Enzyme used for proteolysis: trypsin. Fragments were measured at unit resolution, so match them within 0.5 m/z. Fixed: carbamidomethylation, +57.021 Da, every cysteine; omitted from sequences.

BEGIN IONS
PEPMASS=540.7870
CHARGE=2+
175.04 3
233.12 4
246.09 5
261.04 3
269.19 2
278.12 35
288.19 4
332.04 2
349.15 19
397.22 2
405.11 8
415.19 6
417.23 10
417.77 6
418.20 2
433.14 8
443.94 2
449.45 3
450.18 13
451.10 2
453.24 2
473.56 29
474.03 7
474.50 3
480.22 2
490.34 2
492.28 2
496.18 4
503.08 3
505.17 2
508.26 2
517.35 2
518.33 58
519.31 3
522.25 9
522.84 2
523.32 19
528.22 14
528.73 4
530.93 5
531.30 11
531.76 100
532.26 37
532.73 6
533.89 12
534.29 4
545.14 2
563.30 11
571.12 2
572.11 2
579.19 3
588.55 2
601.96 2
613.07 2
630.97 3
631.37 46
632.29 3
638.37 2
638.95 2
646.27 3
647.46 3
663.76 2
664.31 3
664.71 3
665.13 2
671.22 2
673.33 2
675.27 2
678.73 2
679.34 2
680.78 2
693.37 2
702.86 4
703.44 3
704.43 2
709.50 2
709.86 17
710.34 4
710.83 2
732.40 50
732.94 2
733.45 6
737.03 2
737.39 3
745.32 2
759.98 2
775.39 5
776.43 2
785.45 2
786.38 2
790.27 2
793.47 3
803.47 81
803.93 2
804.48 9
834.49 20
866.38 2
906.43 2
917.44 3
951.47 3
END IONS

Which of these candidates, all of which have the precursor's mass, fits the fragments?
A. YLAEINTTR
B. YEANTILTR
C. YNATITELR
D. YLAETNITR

Answer C: YNATITELR.

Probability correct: 99%
Fragment matches:
y1	175.04
b2-NH3	261.04
b2	278.12
y2	288.19
b3	349.15
y3	417.23
b4-NH3	433.14
b4	450.18
b4 M+1	451.10
y4	518.33
y4 M+1	519.31
parent-H2O 2+	531.76
b5	563.30
y5	631.37
y5 M+1	632.29
b6-H2O	646.27
b6	664.31
y6	732.40
b7-H2O	775.39
y7-H2O	785.45
b7	793.47
y7	803.47
y8	917.44